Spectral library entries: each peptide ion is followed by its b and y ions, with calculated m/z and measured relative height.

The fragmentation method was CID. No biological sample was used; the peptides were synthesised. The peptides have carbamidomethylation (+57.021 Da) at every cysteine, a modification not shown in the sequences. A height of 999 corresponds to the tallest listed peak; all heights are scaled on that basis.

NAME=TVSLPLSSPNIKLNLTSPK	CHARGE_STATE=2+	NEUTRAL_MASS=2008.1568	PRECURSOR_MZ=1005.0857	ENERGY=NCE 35
[331.198] 20 y3
[432.245] 20 y4
[545.329] 30 y5
[612.869] 20 y11++
[656.385] 20 y12++
[659.372] 40 y6
[698.408] 10 b7
[699.901] 40 y13++
[756.443] 10 y14++
[772.456] 50 y7
[804.970] 999 y15++
[839.991] 20 b16++
[861.512] 100 y16++
[900.551] 80 y8
[905.028] 360 y17++
[954.562] 10 y18++
[996.536] 100 b10
[1013.635] 20 y9
[1109.620] 20 b11
[1127.678] 20 y10
[1224.731] 450 y11
[1237.715] 10 b12
[1311.763] 240 y12
[1350.799] 40 b13
[1398.795] 230 y13
[1464.842] 30 b14
[1511.879] 40 y14
[1577.926] 20 b15
[1608.932] 509 y15
[1678.974] 20 b16
[1766.006] 40 b17
[1809.048] 10 y17

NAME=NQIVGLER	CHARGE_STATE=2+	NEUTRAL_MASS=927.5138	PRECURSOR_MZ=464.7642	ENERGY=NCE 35
[175.119] 40 y1
[243.109] 509 b2
[304.162] 70 y2
[356.193] 509 b3
[407.743] 50 y7++
[417.246] 40 y3
[455.261] 999 b4
[474.267] 569 y4
[512.283] 20 b5
[573.336] 839 y5
[625.367] 30 b6
[686.420] 919 y6
[754.409] 30 b7

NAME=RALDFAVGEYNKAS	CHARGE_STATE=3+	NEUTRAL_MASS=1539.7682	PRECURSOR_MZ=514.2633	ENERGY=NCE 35
[337.685] 60 b6++
[341.230] 60 b3
[384.680] 80 y7++
[387.219] 150 b7++
[415.730] 90 b8++
[419.225] 40 y4
[434.214] 40 y8++
[456.257] 70 b4
[469.733] 30 y9++
[480.251] 160 b9++
[561.783] 50 b10++
[582.288] 90 y5
[603.325] 40 b5
[618.804] 30 b11++
[674.362] 240 b6
[682.852] 190 b12++
[692.841] 30 y13++
[711.331] 40 y6
[718.370] 999 b13++
[768.352] 120 y7
[773.430] 130 b7
[830.452] 30 b8
[959.495] 20 b9

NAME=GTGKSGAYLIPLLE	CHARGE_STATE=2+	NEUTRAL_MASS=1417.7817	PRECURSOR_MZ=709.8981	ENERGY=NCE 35
[261.145] 50 y2
[471.281] 709 y4
[523.287] 20 b11++
[559.283] 30 b7
[579.830] 130 b12++
[584.365] 90 y5
[630.864] 20 y12++
[636.372] 160 b13++
[681.387] 60 y13++
[697.449] 30 y6
[722.347] 30 b8
[835.431] 110 b9
[860.513] 30 y7
[931.550] 20 y8
[948.515] 999 b10
[1158.652] 60 b12

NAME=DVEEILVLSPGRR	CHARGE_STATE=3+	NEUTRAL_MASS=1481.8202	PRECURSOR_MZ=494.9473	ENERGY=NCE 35
[215.103] 70 b2
[286.667] 30 y5++
[343.209] 20 y6++
[344.145] 10 b3
[392.743] 20 y7++
[449.285] 50 y8++
[473.188] 20 b4
[505.827] 50 y9++
[570.348] 120 y10++
[586.272] 10 b5
[634.870] 999 y11++

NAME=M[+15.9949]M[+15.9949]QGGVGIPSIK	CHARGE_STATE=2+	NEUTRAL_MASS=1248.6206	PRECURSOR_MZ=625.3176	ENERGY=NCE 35
[260.197] 10 y2
[295.078] 60 b2
[347.229] 20 y3
[357.231] 10 y7++
[423.137] 40 b3
[444.282] 999 y4
[480.158] 20 b4
[537.180] 20 b5
[557.366] 40 y5
[614.387] 220 y6
[636.248] 30 b6
[693.269] 30 b7
[713.456] 30 y7
[770.477] 50 y8
[806.354] 440 b8
[827.499] 160 y9
[955.557] 120 y10
[990.438] 10 b10
[1103.522] 40 b11

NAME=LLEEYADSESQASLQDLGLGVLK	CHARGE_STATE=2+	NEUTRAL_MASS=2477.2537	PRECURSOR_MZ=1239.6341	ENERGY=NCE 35
[416.287] 120 y4
[485.261] 36 b4
[529.371] 132 y5
[571.843] 48 y11++
[586.392] 265 y6
[648.324] 36 b5
[671.390] 96 y13++
[699.476] 180 y7
[719.361] 60 b6
[779.428] 36 y15++
[814.503] 373 y8
[822.944] 24 y16++
[834.388] 132 b7
[921.420] 108 b8
[942.562] 277 y9
[997.507] 96 y19++
[1050.463] 265 b9
[1055.646] 385 y10
[1062.029] 120 y20++
[1126.550] 108 y21++
[1137.495] 132 b10
[1142.678] 999 y11
[1183.092] 36 y22++
[1213.715] 578 y12
[1265.553] 156 b11
[1336.590] 325 b12
[1341.774] 169 y13
[1423.622] 169 b13
[1428.806] 590 y14
[1536.706] 156 b14
[1557.848] 132 y15
[1644.880] 265 y16
[1664.765] 205 b15
[1759.907] 241 y17
[1779.792] 169 b16
[1830.944] 156 y18
[1892.876] 301 b17
[1949.897] 36 b18
[1994.008] 48 y19

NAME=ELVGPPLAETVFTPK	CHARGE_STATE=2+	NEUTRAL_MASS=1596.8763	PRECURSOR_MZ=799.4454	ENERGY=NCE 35
[243.134] 30 b2
[244.166] 40 y2
[342.202] 50 b3
[345.213] 110 y3
[399.224] 40 b4
[492.282] 60 y4
[496.277] 10 b5
[551.811] 30 y10++
[591.350] 60 y5
[600.337] 999 y11++
[628.848] 400 y12++
[678.382] 969 y13++
[692.398] 70 y6
[706.413] 40 b7
[734.924] 40 y14++
[777.451] 60 b8
[821.440] 110 y7
[892.477] 200 y8
[906.493] 20 b9
[1005.562] 30 y9
[1007.541] 10 b10
[1102.614] 150 y10
[1106.609] 30 b11
[1199.667] 380 y11
[1253.678] 60 b12
[1256.688] 609 y12
[1354.725] 70 b13
[1355.757] 70 y13
[1451.778] 10 b14

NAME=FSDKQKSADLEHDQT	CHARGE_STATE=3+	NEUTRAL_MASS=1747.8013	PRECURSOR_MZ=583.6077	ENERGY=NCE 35
[235.108] 62 b2
[248.124] 62 y2
[350.135] 62 b3
[363.151] 31 y3
[367.695] 125 b6++
[411.211] 94 b7++
[446.730] 94 b8++
[478.230] 31 b4
[500.210] 156 y4
[504.243] 312 b9++
[560.785] 62 b10++
[572.267] 999 y10++
[606.288] 94 b5
[625.307] 94 b11++
[629.253] 62 y5
[636.297] 31 y11++
[693.836] 655 b12++
[700.344] 156 y12++
[734.383] 187 b6
[742.337] 468 y6
[751.350] 749 b13++
[757.858] 187 y13++
[801.374] 125 y14++
[815.379] 718 b14++
[857.364] 125 y7
[928.401] 94 y8
[1015.433] 94 y9

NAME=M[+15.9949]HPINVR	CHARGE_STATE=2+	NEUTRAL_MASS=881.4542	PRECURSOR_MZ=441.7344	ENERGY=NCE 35
[175.119] 40 y1
[285.102] 300 b2
[368.217] 30 y6++
[388.230] 20 y3
[495.238] 10 b4
[501.314] 20 y4
[598.367] 999 y5
[708.350] 20 b6
[735.426] 20 y6

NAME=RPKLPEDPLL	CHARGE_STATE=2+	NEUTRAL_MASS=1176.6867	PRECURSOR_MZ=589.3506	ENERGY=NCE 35
[245.186] 40 y2
[254.161] 120 b2
[342.239] 490 y3
[361.221] 40 b6++
[382.256] 40 b3
[418.735] 110 b7++
[457.266] 40 y4
[467.261] 60 b8++
[495.340] 170 b4
[511.300] 30 y9++
[523.803] 889 b9++
[683.361] 140 y6
[721.436] 80 b6
[796.445] 30 y7
[836.462] 999 b7
[924.540] 80 y8
[1021.593] 20 y9

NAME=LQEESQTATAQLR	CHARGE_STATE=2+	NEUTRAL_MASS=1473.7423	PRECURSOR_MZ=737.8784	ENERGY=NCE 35
[242.150] 210 b2
[288.203] 210 y2
[371.193] 140 b3
[416.262] 470 y3
[487.299] 619 y4
[488.265] 130 y9++
[500.235] 160 b4
[552.786] 20 y10++
[587.267] 90 b5
[588.346] 999 y5
[617.307] 70 y11++
[659.383] 699 y6
[681.336] 110 y12++
[715.326] 220 b6
[760.431] 839 y7
[816.373] 180 b7
[887.411] 260 b8
[888.490] 450 y8
[975.522] 669 y9
[988.458] 160 b9
[1059.495] 160 b10
[1104.564] 360 y10
[1187.554] 140 b11
[1233.607] 849 y11
[1300.638] 90 b12

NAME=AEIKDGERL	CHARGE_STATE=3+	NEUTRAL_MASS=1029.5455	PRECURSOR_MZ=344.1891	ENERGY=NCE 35
[201.087] 150 b2
[359.198] 50 y6++
[415.740] 999 y7++
[480.261] 140 y8++
[589.294] 20 y5

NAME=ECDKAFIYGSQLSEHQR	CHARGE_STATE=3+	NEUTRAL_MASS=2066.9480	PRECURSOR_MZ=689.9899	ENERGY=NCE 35
[220.622] 42 y3++
[285.143] 28 y4++
[290.081] 84 b2
[303.178] 127 y2
[328.659] 70 y5++
[376.158] 28 b6++
[385.201] 84 y6++
[405.107] 42 b3
[432.700] 28 b7++
[440.236] 295 y3
[449.230] 84 y7++
[492.746] 141 y8++
[514.231] 84 b8++
[521.257] 225 y9++
[533.202] 56 b4
[542.742] 98 b9++
[569.279] 267 y4
[586.258] 338 b10++
[602.789] 506 y10++
[604.240] 98 b5
[650.287] 127 b11++
[656.311] 999 y5
[659.331] 366 y11++
[706.829] 70 b12++
[732.865] 492 y12++
[750.345] 42 b13++
[751.308] 98 b6
[768.384] 563 y13++
[769.395] 450 y6
[814.867] 42 b14++
[832.431] 141 y14++
[864.392] 155 b7
[883.396] 113 b15++
[889.945] 225 y15++
[897.454] 169 y7
[947.425] 127 b16++
[984.486] 56 y8
[1027.455] 70 b8
[1041.507] 127 y9
[1084.477] 28 b9
[1171.509] 14 b10
[1204.571] 70 y10